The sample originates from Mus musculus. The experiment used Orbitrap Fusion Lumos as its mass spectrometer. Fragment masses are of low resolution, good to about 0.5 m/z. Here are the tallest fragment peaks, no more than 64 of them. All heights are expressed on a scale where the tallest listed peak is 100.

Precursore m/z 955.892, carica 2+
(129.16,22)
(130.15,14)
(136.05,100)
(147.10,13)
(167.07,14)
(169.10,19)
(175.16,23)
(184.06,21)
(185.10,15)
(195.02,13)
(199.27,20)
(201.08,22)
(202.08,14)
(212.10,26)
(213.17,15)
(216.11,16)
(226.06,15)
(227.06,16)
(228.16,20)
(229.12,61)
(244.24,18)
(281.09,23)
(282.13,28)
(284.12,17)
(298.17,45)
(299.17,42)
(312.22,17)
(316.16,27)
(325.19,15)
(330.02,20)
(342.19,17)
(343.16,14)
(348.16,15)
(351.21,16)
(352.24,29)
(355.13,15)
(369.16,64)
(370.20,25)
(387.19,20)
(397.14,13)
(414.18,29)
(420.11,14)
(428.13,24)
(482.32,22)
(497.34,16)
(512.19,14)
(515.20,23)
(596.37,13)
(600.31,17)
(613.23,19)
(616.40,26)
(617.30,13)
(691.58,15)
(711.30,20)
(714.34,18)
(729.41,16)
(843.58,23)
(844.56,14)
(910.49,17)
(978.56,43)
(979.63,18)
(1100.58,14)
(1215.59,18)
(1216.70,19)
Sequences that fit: {"NNSAIDSGINLTTDT[Phospho]S[Phospho]K": "75%", "NNSAIDSGINLTT[Phospho]DTS[Phospho]K": "15%"}
These differ only in where the modification sits.
Protein: Plasma membrane calcium-transporting ATPase 2 (Atp2b2, Q9R0K7)
Location: 1164-1180
Observed mass: 1909.769 Da
Peak assignments under the best match: 129.16: y1-H2O, 147.10: y1, 201.08: a2, 212.10: b2-NH3, 216.11: y2-H3PO4, 229.12: b2, 298.17: b3-H2O, 316.16: b3, 369.16: b4-H2O, 387.19: b4, 397.14: y3-H3PO4, 482.32: b5-H2O, 512.19: y4-H3PO4, 613.23: y5-H3PO4, 711.30: y5, 714.34: y6-H3PO4